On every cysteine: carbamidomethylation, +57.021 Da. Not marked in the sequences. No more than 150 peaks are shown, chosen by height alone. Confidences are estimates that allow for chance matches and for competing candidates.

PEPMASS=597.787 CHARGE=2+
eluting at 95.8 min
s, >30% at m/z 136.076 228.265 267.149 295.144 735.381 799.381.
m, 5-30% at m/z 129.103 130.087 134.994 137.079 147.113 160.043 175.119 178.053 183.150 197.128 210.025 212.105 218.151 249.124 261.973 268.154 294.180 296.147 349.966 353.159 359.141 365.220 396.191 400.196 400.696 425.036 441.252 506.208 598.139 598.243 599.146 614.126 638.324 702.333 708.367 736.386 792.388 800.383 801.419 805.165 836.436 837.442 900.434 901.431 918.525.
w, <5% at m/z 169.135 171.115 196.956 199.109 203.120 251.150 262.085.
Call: FFTPNM[Oxidation]FFK, high
Modified residues: oxidation on M6
Matched intensity: 53%
Bonds covered: 6 of 8
Neutral mass: 1193.559 Da
Fragment ions: a2+ (267.149), b2+ (295.144), y6-CH4SO+ (735.381), y6+ (799.381), y1+ (147.113), y7-CH4SO+ (836.436), y6+ isotope (800.383), y6++ (400.196), y1-NH3+ (130.087), y1-H2O+ (129.103), a2+ isotope (268.154), y7+ (900.434), y5+ (702.333), y7-CH4SO+ isotope (837.442), y6-CH4SO+ isotope (736.386), y2+ (294.180), int. PNM[Oxidation] (359.141), b3+ (396.191), int. PNM[Oxidation]F (506.208), y7+ isotope (901.431), b2+ isotope (296.147), y6++ isotope (400.696), y3+ (441.252)

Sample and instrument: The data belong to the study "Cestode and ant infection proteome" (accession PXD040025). The sample was taken from Temnothorax nylanderi. Protease used: trypsin. Data were collected with HCD fragmentation on Q Exactive HF.